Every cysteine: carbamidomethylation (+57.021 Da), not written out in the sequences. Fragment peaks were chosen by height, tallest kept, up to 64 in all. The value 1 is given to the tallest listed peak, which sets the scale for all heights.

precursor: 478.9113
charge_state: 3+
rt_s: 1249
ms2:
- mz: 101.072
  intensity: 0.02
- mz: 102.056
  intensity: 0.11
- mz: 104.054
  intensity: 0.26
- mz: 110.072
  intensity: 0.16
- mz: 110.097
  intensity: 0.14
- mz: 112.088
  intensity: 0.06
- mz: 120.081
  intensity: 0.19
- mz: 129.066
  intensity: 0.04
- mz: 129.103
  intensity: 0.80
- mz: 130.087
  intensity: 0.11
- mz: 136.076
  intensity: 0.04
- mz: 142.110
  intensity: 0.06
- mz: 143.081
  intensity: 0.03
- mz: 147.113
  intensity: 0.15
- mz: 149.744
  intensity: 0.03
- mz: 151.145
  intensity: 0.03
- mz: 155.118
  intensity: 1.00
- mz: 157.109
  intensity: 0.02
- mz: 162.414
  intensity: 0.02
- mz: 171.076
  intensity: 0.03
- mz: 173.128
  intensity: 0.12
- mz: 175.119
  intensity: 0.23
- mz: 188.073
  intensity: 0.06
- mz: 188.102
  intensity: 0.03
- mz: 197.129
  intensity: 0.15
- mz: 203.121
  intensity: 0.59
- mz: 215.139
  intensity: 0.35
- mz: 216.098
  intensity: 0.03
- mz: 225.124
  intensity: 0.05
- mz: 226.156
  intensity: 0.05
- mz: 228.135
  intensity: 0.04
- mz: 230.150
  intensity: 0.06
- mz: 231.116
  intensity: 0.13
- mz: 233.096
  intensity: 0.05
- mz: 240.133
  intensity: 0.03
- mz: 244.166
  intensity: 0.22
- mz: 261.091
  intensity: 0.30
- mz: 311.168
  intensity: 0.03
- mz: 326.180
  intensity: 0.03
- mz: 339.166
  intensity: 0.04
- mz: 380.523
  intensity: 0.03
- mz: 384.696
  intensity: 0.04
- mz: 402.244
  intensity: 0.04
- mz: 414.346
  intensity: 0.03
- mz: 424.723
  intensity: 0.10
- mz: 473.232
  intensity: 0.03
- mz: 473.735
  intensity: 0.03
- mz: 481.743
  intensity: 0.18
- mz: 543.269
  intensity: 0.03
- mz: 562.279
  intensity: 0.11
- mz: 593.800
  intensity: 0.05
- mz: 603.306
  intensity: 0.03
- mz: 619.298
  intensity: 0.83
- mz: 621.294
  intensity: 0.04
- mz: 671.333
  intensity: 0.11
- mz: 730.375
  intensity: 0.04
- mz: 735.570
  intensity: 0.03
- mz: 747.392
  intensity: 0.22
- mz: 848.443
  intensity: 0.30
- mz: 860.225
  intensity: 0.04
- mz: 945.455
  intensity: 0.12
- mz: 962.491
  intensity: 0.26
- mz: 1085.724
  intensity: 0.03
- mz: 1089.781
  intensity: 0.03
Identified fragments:
- 102.056: immonium E
- 104.054: immonium M
- 112.088: immonium R-17
- 157.109: y1-18
- 175.119: y1
- 188.102: NT-28 internal
- 203.121: a2
- 216.098: NT internal
- 228.135: IN internal
- 230.150: TK internal
- 231.116: b2
- 233.096: ME-28 internal
- 261.091: ME internal
- 402.244: y3
- 424.723: y7^2+
- 473.232: precursor-17^3+
- 481.743: y8^2+
- 562.279: y4
- 593.800: y10-18^2+
- 619.298: y5
- 730.375: y6-17
- 747.392: y6
- 848.443: y7
- 945.455: y8-17
- 962.491: y8
Interpretation: VMEINTKGCLNR
Confidence in the match: 0.99
Close rivals: n/a
PTMs: only the fixed ones
Elemental formula: C58H103N19O19S2
Explained intensity: 49%
Backbone bonds with an ion: 8 of 11
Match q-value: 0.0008
Taxon: Salmo salar

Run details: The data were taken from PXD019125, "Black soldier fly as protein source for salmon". Species of origin: Salmo salar. The sample: material: skin mucus; time: 7 weeks of feeding. Digest: trypsin. The instrument was Q Exactive, and the fragmentation method was HCD.